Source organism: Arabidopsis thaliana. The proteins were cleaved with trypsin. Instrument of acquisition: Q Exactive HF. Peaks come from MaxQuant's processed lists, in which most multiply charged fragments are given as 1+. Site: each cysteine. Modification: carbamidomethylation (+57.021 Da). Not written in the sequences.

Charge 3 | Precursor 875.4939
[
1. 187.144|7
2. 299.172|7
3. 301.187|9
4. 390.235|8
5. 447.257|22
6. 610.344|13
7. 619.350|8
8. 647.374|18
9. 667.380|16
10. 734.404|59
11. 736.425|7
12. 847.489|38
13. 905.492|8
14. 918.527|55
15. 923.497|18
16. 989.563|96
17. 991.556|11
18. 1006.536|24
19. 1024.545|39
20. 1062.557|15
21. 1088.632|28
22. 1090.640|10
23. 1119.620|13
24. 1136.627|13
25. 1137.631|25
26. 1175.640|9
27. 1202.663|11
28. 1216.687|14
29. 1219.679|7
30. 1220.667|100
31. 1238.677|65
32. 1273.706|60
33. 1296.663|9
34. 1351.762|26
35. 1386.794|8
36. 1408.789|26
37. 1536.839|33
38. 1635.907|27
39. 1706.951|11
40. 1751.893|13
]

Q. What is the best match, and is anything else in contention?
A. RPVVN(deam)LGGETLTIGQVAAISTVGGSVK
Certainty: high, 85%

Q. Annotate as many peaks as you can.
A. 299.172 int IGQ, 390.235 y4, 447.257 y5, 647.374 y7, 667.380 b13-H2O^2, 734.404 y8, 847.489 y9, 905.492 b9-H2O, 918.527 y10, 923.497 b9, 989.563 y11, 1006.536 b10-H2O, 1024.545 b10, 1088.632 y12, 1119.620 b11-H2O, 1136.627 y24^2, 1137.631 b11, 1216.687 y13, 1220.667 b12-H2O, 1238.677 b12, 1273.706 y14, 1351.762 b13, 1386.794 y15, 1408.789 b14, 1536.839 b15, 1635.907 b16, 1706.951 b17

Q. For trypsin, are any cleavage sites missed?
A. No missed sites.

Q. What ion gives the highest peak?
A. The peak at m/z 1220.667 belongs to b12-H2O, i.e. the first 12 residues (RPVVNLGGETLT), charge 1+ after loss of water.

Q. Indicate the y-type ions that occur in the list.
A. y4, y5, y7, y8, y9, y10, y11, y12, y13, y14, y15 and y24.